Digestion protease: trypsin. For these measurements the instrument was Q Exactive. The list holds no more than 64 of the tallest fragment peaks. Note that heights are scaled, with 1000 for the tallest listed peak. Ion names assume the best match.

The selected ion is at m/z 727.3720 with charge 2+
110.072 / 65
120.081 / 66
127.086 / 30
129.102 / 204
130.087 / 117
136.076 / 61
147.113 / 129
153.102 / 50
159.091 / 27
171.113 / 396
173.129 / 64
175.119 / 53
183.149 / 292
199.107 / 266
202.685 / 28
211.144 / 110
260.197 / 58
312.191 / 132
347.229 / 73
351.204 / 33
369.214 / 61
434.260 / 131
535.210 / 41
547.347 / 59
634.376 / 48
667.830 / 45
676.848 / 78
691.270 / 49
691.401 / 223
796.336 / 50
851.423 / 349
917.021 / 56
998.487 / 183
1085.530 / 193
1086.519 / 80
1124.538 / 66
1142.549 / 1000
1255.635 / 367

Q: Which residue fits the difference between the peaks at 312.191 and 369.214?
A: It works out to 57.023, which fits glycine (G) (residue mass 57.021).

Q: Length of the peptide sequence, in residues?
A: The peptide has 14 residues.

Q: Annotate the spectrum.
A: 147.113 y1 +K, 260.197 y2 +L, 347.229 y3 +S, 434.260 y4 +S, 547.347 y5 +L, 634.376 y6 +S, 691.401 y7 +G, 851.423 y8 +C(cam), 998.487 y9 +F, 1085.530 y10 +S, 1142.549 y11 +G, 1255.635 y12 +I, 676.848 y13(2+) +P, 199.107 b2 +TP, 312.191 b3 +I, 369.214 b4 +G, 129.102 y1-H2O, 130.087 y1-NH3, 1124.538 y11-H2O, 351.204 b4-H2O, 171.113 a2, 183.149 internal-PI-CO, 211.144 internal-PI, 120.081 immonium F

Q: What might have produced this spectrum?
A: {"TPIGSFC(cam)GSLSSLK": 0.99}

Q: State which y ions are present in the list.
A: y1, y2, y3, y4, y5, y6, y7, y8, y9, y10, y11, y12 and y13.